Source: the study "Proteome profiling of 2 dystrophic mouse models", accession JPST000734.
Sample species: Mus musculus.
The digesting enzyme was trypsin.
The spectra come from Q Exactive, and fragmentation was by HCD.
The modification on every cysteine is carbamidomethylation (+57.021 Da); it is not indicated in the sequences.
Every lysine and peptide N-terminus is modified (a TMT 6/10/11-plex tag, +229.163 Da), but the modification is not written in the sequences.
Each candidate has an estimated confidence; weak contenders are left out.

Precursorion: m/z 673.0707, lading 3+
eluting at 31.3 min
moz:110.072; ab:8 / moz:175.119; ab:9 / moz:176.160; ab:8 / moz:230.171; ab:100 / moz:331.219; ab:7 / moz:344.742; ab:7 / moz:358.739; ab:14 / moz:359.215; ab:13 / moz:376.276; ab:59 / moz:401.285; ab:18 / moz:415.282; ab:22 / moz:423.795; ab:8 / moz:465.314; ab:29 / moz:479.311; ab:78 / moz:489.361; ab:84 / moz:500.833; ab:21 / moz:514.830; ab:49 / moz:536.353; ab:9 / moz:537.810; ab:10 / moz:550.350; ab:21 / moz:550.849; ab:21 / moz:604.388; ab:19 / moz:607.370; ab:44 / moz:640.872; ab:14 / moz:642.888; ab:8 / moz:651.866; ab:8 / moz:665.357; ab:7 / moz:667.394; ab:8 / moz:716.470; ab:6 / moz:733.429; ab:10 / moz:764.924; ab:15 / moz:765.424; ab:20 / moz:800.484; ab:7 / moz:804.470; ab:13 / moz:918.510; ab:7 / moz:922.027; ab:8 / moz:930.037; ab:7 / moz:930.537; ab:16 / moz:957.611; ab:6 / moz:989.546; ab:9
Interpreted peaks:
  376.28 y1 +K
  489.36 y2 +I
  604.39 y3 +D
  733.43 y4 +E
  804.47 y5 +A
  918.51 y6 +N
  989.55 y7 +A
  359.22 b1 +E
  716.47 b2 +K
  358.74 b2 2+
  415.28 b3 2+ +L
  957.61 b4 +Q
  479.31 b4 2+
  514.83 b5 2+ +A
  550.35 b6 2+ +A
  607.37 b7 2+ +N
  642.89 b8 2+ +A
  764.92 b10 2+ +ED
  331.22 a1
  667.39 prec-NH3 3+
  230.17 intact tag
  550.85 b6 2+ isotope
  765.42 b10 2+ isotope
Rank 1: EKLQAANAEDIK
Confidence: high, 99%
PTMs: only the fixed ones | Monoisotopic mass: 2016.1824 Da | Precursor mass error: +3.9 ppm | Bond coverage: 11 of 11 | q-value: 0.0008 | Protein's organism: Mus musculus | Precursor neutral mass: 2016.190 Da | Order taken from the database: none